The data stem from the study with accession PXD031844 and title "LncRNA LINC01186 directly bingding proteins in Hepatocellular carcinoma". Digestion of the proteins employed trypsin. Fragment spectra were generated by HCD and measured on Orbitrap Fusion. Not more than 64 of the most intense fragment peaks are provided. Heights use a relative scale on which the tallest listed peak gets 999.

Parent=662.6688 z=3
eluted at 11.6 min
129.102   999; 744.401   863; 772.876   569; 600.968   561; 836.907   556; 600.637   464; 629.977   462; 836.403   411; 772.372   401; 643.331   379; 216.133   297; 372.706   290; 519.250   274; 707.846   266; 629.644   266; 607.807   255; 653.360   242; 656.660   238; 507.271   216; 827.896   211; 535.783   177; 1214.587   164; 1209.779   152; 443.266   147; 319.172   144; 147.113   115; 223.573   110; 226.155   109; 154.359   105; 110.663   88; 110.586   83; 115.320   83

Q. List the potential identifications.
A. {"VSKQEEASGGPTAPKAESGR": "firm, 99%"}

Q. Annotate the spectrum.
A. 744.401 y(7) | 600.968 y(18)+++ isotope | 836.907 y(17)++ isotope | 600.637 y(18)+++ | 629.977 y(19)+++ isotope | 836.403 y(17)++ | 772.372 b(7) | 643.331 y(14)++ | 216.133 int SK | 372.706 y(7)++ | 519.250 y(5) | 707.846 y(15)++ | 629.644 y(19)+++ | 607.807 y(13)++ | 656.660 p-H2O+++ | 507.271 y(10)++ | 827.896 y(17)-NH3++ | 535.783 y(11)++ | 443.266 b(4) | 319.172 y(3) | 226.155 int PK